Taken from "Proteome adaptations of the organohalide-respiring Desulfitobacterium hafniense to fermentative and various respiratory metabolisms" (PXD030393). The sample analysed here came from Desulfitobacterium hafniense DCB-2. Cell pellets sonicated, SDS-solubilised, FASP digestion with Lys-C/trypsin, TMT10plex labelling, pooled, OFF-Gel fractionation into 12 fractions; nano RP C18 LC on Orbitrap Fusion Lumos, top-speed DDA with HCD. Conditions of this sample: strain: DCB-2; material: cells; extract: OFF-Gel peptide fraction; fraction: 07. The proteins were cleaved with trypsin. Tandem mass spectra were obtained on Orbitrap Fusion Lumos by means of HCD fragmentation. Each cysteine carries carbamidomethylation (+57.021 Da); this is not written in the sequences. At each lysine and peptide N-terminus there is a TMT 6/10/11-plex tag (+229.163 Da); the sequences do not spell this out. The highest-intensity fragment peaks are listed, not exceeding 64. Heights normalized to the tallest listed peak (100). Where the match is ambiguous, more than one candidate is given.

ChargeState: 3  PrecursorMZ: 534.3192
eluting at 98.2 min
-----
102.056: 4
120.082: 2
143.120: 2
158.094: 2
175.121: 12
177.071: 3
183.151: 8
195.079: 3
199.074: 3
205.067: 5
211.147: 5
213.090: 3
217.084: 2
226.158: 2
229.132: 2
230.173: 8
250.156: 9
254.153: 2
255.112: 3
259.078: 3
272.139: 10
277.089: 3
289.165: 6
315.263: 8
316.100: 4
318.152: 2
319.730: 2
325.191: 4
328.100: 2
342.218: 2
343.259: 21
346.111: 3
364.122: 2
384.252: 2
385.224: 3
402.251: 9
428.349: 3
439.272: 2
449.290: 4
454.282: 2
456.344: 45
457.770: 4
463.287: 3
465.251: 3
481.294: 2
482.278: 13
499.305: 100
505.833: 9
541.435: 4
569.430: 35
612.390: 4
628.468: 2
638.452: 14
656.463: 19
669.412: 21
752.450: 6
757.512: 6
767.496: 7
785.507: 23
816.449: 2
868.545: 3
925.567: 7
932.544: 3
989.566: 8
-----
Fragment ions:
- y1, 175.121
- y2, 289.165
- y3, 402.251
- y4, 499.305
- y4^2+, 250.156
- y5, 612.390
- y6, 669.412
- y7, 816.449
- b1, 343.259
- b2, 456.344
- b3, 569.430
- b4, 656.463
- b5, 785.507
- b6, 932.544
- b7, 989.566
- y1-NH3, 158.094
- y2-NH3, 272.139
- y3-NH3, 385.224
- y4-H2O, 481.294
- y4-NH3, 482.278
- y7-CH4SO, 752.450
- b4-H2O, 638.452
- b5-H2O, 767.496
- b6-CH4SO, 868.545
- b7-CH4SO, 925.567
- a1, 315.263
- a2, 428.349
- a3, 541.435
- a4, 628.468
- a5, 757.512
- M(ox)G-CO internal, 177.071
- LP-CO internal, 183.151
- SE-H2O internal, 199.074
- M(ox)G internal, 205.067
- LP internal, 211.147
- SE internal, 217.084
- EM(ox)-H2O internal, 259.078
- EM(ox) internal, 277.089
- M(ox)GL internal, 318.152
- PLN internal, 325.191
- SEM(ox)-H2O internal, 346.111
- SEM(ox) internal, 364.122
- immonium E, 102.056
- whole tag, 230.173
Best candidate: ILISEM(ox)GLPLNR, confident
Modified residues: oxidation on M6; Calculated mass: 1599.9221 Da; Error: +8.5 ppm; Share of listed intensity explained: 89%; Cleavages seen: 11 of 11; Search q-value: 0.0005; Source protein: CO dehydrogenase/acetyl-CoA synthase delta subunit, TIM barrel (Dhaf_2793, B8FX98); Species: Desulfitobacterium hafniense; Measured neutral mass: 1599.936 Da; Cleavage: one end was not made by the enzyme